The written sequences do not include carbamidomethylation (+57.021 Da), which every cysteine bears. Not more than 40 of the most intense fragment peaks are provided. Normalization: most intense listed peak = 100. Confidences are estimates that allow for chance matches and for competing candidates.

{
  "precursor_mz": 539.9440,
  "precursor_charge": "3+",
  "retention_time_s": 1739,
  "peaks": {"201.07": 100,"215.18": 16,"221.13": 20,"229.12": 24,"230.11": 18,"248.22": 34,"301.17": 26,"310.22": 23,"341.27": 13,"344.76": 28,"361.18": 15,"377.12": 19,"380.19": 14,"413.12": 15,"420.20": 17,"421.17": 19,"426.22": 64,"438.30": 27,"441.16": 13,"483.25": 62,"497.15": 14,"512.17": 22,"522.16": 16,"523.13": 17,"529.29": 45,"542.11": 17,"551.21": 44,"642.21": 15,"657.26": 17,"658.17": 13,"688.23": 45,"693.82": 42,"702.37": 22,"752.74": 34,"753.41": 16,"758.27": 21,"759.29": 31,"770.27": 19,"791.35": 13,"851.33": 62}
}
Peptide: ITQSMHESLTIETK
Conf.: high
Elemental formula: C68H116N18O25S; Calculated mass: 1616.8080 Da; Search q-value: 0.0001; Taxon: Bacillus subtilis; Order taken from the database: S4-M5, H6-E7, S8-I11, T13-K14
Matched peaks: 426.22 y11³⁺, 529.29 y9²⁺, 248.22 y2, 752.74 y13²⁺, 702.37 y12²⁺, 377.12 y3, 215.18 b2, 413.12 b4-NH3, 791.35 y7

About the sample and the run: The analysed material came from Bacillus subtilis subsp. subtilis NCIB 3610 = ATCC 6051 = DSM 10. The sample: strain: NCIB 3610; material: pellicle biofilm cells; time: 28 h. Proteins were digested with trypsin. Method used for fragmentation: HCD. The fragment scans are low resolution (about ±0.5 m/z).